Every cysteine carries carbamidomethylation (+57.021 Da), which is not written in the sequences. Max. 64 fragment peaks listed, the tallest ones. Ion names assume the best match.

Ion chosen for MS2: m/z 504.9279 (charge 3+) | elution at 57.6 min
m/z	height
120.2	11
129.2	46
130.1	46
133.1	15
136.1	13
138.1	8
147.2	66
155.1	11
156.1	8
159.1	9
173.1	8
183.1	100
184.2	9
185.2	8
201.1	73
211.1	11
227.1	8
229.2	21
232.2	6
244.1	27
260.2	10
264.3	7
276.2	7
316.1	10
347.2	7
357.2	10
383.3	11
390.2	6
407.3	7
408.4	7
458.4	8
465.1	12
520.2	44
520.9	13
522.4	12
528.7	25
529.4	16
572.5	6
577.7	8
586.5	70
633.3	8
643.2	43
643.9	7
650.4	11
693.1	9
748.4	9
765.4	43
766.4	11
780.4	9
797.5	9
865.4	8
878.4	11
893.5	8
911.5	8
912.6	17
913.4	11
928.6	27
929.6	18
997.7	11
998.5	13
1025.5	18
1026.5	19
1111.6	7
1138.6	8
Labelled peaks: y1 (147.2); y2 (260.2); y3 (407.3); y4 (522.4); y6 (765.4); y6++ (383.3); y7 (928.6); y7++ (465.1); y8++ (528.7); y9++ (586.5); y10++ (643.2); b2 (229.2); b6 (748.4); y1-H2O (129.2); y1-NH3 (130.1); y3-NH3 (390.2); y7-NH3 (911.5); b2-H2O (211.1); a2 (201.1); Imm-F (120.2); Imm-Y (136.1); y6 iso1 (766.4); y7 iso1 (929.6)
Potential peptides:
* EVLDQYSRDFIK (99%)
Mods: none | Explained intensity: 52% | Bonds covered: 9 of 11 | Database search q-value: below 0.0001 | Source protein: Ribonucleoside-diphosphate reductase subunit alpha 1 (nrdE1, P0CG99) | Residues: 83-94 | Species: Mycolicibacterium smegmatis | Precursor neutral mass: 1511.762 Da

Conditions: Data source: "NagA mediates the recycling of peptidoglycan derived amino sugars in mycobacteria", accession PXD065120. Origin (species): Mycolicibacterium smegmatis. Experimental condition: material: whole cells; medium: Middlebrook 7H9; time: mid-exponential phase (OD600 0.8); genotype: wild type. Protease used: trypsin. Instrument | Orbitrap Fusion. Fragment masses are of low resolution, good to about 0.5 m/z.